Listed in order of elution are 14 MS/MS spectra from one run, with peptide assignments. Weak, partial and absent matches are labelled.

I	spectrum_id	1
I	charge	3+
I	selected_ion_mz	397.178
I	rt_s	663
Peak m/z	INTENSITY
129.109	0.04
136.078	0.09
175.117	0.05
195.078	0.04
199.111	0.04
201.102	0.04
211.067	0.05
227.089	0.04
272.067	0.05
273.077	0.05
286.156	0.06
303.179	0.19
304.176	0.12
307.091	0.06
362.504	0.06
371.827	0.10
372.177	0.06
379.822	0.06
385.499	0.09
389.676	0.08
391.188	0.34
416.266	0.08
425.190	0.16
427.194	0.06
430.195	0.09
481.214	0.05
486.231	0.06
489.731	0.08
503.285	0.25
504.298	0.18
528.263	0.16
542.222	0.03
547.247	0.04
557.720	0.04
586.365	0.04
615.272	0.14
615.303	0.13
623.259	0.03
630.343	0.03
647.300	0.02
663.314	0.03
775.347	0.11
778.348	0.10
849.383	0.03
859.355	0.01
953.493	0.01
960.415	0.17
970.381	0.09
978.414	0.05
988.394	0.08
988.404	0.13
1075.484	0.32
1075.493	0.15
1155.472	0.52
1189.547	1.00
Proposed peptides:
1. NPEAYSHSER	99%
Observed mass: 1188.512 Da
Ion assignments:
y3: 391.188
y9: 1075.484
y8-H2O: 960.415
y4: 528.263
y7^2+: 425.190
y6: 778.348
imm Y: 136.078
y6^2+: 389.676
y2-H2O: 286.156
y8: 978.414
y1: 175.117
b2-NH3: 195.078
y7: 849.383

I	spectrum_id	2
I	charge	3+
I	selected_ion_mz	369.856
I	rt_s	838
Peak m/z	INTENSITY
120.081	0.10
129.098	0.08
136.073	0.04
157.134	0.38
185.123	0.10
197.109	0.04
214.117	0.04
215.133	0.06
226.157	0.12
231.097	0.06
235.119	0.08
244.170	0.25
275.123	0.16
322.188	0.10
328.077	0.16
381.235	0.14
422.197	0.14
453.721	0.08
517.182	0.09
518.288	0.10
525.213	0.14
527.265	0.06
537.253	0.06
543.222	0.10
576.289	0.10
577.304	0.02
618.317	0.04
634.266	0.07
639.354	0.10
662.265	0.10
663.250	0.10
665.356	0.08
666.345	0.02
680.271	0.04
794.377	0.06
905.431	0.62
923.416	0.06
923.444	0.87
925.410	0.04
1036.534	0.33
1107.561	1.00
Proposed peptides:
1. ALEEFHHPK	99%
Observed mass: 1106.546 Da
Ion assignments:
parent: 1107.561
y7: 923.444
y7-H2O: 905.431
a2: 157.134
y8: 1036.534
y2: 244.170
internal FHH: 422.197
y2-H2O: 226.157
imm F: 120.081
y4: 518.288
internal EEFH: 543.222
internal HP: 235.119
y5: 665.356

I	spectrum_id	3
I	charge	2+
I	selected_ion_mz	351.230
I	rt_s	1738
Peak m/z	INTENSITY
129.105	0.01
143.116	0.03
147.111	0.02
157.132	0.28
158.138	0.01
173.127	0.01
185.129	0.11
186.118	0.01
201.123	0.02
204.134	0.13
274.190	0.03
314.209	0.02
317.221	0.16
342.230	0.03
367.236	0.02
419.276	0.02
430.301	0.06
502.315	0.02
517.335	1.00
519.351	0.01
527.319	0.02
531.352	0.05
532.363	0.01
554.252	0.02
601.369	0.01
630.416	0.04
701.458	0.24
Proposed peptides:
1. AISILGK	98%
Observed mass: 700.445 Da
Ion assignments:
y5: 517.335
a2: 157.132
parent: 701.458
y3: 317.221
y2: 204.134
b2: 185.129
y4: 430.301
y6: 630.416
parent-H2O^2+: 342.230
internal ISI: 314.209
y1: 147.111
internal IS: 201.123
b4-H2O: 367.236
internal IS-CO: 173.127

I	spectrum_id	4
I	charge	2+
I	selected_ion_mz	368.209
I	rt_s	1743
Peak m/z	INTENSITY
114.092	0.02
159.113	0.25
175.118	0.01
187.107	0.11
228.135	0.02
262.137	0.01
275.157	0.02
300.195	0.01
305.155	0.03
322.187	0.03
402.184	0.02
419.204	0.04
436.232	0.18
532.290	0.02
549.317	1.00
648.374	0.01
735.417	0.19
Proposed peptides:
1. SVLMGTK	85%
Observed mass: 734.403 Da
Ion assignments:
a2: 159.113
b2: 187.107
y5^2+: 275.157
b3: 300.195
y6: 648.374

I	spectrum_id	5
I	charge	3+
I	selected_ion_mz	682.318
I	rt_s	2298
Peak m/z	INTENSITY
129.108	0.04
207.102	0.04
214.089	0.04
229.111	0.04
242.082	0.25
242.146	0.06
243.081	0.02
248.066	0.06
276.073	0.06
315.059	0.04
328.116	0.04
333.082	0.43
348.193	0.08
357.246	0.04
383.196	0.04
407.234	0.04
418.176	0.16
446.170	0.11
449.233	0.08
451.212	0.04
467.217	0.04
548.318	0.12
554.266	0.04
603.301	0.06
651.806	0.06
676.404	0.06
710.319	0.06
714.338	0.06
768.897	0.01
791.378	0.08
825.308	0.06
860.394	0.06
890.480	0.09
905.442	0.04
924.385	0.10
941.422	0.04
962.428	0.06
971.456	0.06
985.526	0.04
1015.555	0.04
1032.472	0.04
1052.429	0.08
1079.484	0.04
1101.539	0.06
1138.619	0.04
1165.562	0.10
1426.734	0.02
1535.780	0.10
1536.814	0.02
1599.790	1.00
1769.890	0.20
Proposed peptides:
1. DC(cam)GIPLSHLQVDGGM(ox)TSNK	90%
Observed mass: 2043.932 Da
Ion assignments:
y15: 1599.790
b3: 333.082
y17: 1769.890
a4: 418.176
internal PLSHL: 548.318
b4: 446.170
y11: 1165.562
y15-CH4SO: 1535.780
y4: 449.233
y3: 348.193
y15-H2O^2+: 791.378
y7: 710.319
a2: 248.066
y12^2+: 651.806
b18-NH3^2+: 941.422

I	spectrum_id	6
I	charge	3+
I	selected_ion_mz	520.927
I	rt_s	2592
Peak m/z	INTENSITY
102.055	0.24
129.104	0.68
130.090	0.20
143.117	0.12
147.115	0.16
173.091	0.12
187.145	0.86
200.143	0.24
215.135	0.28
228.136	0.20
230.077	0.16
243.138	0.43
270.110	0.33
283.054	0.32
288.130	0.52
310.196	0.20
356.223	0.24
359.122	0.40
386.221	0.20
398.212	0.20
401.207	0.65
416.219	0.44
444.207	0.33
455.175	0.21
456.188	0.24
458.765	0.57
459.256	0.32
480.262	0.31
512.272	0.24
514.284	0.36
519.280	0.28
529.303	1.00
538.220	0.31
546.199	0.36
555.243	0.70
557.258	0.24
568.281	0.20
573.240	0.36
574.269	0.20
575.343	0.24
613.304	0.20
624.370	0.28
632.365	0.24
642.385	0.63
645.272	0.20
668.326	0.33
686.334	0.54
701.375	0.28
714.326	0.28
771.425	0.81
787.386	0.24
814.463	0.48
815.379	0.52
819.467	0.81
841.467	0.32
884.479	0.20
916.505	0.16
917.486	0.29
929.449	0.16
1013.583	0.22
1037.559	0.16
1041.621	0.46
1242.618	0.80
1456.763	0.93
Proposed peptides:
1. AENAC(cam)VPPFTVEVK	90%
Observed mass: 1559.759 Da
Ion assignments:
y7: 819.467
y1-H2O: 129.104
y8^2+: 458.765
b5: 546.199
y5: 575.343
imm E: 102.055
y1-NH3: 130.090
b6: 645.272
y8: 916.505
y1: 147.115
a2: 173.091

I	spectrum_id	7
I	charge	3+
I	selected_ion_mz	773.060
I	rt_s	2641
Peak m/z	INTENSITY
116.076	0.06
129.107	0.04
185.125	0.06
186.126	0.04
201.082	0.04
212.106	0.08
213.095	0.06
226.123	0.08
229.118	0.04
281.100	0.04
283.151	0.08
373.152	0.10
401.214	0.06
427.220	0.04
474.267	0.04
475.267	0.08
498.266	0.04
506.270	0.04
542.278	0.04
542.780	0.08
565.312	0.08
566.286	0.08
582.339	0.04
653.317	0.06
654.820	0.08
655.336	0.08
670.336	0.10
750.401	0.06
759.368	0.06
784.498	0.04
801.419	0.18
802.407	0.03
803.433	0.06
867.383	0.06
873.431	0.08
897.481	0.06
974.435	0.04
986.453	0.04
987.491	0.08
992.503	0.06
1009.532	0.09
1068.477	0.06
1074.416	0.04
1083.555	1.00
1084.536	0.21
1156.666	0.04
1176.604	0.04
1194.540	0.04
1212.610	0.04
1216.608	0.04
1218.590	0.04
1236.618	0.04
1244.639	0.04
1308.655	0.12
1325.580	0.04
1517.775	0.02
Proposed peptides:
1. SPTSPVTPELPQPNAPTEVEAR	60%
Observed mass: 2316.158 Da
Ion assignments:
y10: 1083.555
y7: 801.419
y12: 1308.655
b7: 670.336
b10: 1009.532
y12^2+: 654.820
y7^2+: 401.214
internal VTPE: 427.220
y4: 474.267
y10^2+: 542.278
b12-H2O: 1216.608

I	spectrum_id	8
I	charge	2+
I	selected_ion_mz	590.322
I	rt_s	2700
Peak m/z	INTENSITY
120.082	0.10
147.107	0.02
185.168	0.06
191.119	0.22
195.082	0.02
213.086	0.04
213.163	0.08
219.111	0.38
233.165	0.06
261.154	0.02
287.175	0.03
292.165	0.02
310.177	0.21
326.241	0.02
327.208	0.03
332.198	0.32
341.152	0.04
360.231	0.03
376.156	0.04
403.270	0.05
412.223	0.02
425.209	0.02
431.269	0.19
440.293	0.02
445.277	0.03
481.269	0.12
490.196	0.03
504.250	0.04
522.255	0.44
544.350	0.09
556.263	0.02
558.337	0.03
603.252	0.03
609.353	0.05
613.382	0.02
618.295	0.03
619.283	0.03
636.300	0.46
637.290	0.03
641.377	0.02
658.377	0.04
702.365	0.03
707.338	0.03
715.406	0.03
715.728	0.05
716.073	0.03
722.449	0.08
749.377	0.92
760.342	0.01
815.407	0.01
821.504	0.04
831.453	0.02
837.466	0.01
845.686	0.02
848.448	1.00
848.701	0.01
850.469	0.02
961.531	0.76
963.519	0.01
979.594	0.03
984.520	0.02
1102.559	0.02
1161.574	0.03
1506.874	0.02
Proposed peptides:
1. AFIVLNPDYK	99%
Observed mass: 1178.629 Da
Ion assignments:
y7: 848.448
y6: 749.377
y8: 961.531
y5: 636.300
y4: 522.255
b2: 219.111
b3: 332.198
a2: 191.119
y2: 310.177
b4: 431.269
y8^2+: 481.269
imm F: 120.082
b5: 544.350
a4: 403.270
y4-H2O: 504.250
internal PD: 213.086
internal NPDY: 490.196
y5-NH3: 619.283
y5-H2O: 618.295
internal FIV: 360.231
y3: 425.209
b6-NH3: 641.377
y2-H2O: 292.165
internal IVL: 326.241

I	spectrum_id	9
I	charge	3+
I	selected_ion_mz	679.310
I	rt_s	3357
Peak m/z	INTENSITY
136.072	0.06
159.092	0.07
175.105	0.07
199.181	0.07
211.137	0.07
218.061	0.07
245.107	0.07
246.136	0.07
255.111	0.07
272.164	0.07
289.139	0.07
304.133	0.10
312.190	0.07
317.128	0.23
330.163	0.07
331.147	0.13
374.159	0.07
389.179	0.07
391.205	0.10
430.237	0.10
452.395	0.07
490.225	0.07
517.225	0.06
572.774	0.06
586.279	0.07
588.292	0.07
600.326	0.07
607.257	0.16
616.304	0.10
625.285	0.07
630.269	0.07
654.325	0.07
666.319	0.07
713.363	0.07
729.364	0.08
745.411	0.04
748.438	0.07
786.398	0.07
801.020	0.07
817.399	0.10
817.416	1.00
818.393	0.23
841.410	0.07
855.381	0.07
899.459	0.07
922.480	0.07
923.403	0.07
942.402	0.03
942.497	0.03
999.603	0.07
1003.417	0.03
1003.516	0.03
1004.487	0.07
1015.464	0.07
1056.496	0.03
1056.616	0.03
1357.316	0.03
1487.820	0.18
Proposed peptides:
1. C(cam)GVIGEIGC(cam)SWPLTDSER	90%
Observed mass: 2034.908 Da
Ion assignments:
b3: 317.128
y5: 607.257
y7: 817.399
y5^2+: 304.133
b7: 729.364
imm W: 159.092
b2: 218.061

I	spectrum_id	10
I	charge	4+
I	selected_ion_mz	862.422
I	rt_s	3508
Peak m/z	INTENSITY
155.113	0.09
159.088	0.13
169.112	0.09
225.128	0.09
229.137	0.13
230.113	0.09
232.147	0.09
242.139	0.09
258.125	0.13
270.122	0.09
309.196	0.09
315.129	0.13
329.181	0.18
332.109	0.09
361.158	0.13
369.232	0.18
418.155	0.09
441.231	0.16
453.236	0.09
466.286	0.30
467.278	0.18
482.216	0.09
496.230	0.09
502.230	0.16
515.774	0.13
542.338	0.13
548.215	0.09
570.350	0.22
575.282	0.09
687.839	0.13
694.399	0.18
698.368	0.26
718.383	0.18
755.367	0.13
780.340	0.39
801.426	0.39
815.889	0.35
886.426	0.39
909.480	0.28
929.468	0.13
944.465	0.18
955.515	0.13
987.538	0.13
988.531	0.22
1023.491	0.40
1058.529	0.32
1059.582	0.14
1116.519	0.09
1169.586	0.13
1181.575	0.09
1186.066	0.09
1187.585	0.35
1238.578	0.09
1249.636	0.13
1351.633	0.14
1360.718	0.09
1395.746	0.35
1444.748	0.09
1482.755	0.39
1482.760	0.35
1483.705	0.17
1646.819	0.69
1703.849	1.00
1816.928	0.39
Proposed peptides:
1. KGATLVC(cam)AWAEEGADALGPDGQLLHSDAFPPPR	90%
Observed mass: 3445.659 Da
Ion assignments:
y16: 1703.849
y15: 1646.819
y9: 1023.491
b8: 801.426
y17: 1816.928
y8: 886.426
b11: 1187.585
b16^2+: 815.889
b10: 1058.529
y4: 466.286
b6: 570.350
internal GADA: 315.129
b11-H2O: 1169.586
internal AW: 258.125
y12-NH3: 1360.718
y4-NH3^2+: 225.128
internal GAT: 230.113
internal C(cam)AW: 418.155
y23-H2O^2+: 1186.066

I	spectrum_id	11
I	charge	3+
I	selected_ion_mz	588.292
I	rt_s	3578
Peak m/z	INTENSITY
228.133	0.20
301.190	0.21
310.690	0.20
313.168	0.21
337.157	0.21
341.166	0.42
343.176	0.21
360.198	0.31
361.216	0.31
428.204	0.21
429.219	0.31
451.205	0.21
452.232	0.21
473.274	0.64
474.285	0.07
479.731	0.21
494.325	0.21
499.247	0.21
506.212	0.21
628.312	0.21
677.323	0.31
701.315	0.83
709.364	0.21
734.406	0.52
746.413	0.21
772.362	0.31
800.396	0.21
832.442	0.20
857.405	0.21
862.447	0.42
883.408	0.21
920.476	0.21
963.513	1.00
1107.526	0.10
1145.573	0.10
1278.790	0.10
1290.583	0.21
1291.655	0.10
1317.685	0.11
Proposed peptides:
1. PGWSC(cam)LVTGAGGFLGQR	90%
Observed mass: 1761.854 Da
Ion assignments:
y10: 963.513
b6: 701.315
y4: 473.274
y7: 734.406
b3: 341.166
y9: 862.447
y3: 360.198
a3: 313.168
y3-NH3: 343.176
b8-H2O: 883.408
b13: 1290.583
y13-H2O: 1317.685

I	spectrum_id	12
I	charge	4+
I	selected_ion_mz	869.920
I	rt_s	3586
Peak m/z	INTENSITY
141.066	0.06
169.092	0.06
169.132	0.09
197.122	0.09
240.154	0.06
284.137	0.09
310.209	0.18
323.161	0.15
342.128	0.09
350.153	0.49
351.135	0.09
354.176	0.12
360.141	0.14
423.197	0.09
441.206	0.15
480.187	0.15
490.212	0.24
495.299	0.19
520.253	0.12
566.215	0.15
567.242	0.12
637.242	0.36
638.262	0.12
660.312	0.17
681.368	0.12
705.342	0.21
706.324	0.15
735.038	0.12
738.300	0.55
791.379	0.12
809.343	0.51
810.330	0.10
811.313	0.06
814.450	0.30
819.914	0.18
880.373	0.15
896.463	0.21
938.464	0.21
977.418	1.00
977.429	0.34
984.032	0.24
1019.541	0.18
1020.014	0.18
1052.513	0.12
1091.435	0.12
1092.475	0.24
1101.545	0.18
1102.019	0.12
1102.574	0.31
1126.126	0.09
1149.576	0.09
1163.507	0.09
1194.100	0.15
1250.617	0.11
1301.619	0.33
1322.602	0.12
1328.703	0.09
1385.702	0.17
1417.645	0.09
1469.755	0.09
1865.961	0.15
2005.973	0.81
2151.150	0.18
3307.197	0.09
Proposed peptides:
1. YWLQNPGELQRPSFSAMPVLANPAATAAC(cam)C(cam)R	90%
Observed mass: 3475.651 Da
Ion assignments:
b17: 2005.973
y6: 738.300
y7: 809.343
b2: 350.153
y5: 637.242
y9: 977.429
b5: 705.342
b9: 1101.545
b11: 1385.702
y8: 880.373
y4: 566.215
internal ANPA: 354.176
internal PGELQR: 681.368
b22^2+: 1250.617
b20-NH3^2+: 1149.576

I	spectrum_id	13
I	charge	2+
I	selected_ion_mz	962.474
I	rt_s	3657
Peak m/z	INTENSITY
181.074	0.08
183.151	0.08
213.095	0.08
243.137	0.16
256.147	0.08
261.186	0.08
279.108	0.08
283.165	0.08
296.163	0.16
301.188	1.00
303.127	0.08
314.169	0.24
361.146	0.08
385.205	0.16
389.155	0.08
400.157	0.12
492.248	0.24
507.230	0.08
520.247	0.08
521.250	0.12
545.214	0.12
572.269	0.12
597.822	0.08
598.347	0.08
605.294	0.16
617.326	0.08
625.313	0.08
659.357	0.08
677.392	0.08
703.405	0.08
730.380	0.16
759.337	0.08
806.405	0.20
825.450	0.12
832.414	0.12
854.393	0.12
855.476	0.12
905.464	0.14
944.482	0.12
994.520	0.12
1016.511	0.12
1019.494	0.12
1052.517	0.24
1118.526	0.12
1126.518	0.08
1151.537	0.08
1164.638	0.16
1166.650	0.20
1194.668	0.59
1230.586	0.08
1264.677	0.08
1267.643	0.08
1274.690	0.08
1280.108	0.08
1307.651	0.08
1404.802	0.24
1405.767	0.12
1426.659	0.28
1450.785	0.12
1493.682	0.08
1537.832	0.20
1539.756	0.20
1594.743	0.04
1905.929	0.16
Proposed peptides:
1. ELAAIC(cam)DVFVENYVPGK	90%
Observed mass: 1922.933 Da
Ion assignments:
y3: 301.188
y12: 1426.659
b3: 314.169
y7: 806.405
y13: 1539.756
b2: 243.137
b3-H2O: 296.163
b4: 385.205
y8: 905.464
b8-H2O: 854.393
b9: 1019.494
y15-H2O^2+: 832.414
y11-NH3^2+: 625.313

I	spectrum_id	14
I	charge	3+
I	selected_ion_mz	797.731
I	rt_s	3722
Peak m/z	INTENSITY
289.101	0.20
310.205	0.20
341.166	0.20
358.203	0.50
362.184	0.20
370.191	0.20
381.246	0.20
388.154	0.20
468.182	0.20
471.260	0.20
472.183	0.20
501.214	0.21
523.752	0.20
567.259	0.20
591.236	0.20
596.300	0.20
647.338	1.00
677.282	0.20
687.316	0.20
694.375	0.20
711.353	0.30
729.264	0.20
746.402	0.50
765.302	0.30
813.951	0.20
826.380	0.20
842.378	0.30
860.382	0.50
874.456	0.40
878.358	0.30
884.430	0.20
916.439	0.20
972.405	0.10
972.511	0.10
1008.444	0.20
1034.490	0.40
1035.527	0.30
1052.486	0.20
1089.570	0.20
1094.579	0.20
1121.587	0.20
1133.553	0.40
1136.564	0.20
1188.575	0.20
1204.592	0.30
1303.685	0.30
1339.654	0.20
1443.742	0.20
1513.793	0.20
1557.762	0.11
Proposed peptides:
1. SSSTSWELPLVAVC(cam)QVTSTPNK	90%
Observed mass: 2390.171 Da
Ion assignments:
y6: 647.338
y7: 746.402
b8-H2O: 860.382
y3: 358.203
y8: 874.456
y9: 1034.490
y10: 1133.553
b7: 765.302
y11: 1204.592
y12: 1303.685
internal PLVA: 381.246
y15^2+: 813.951
y14: 1513.793

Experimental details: Digestion enzyme: trypsin.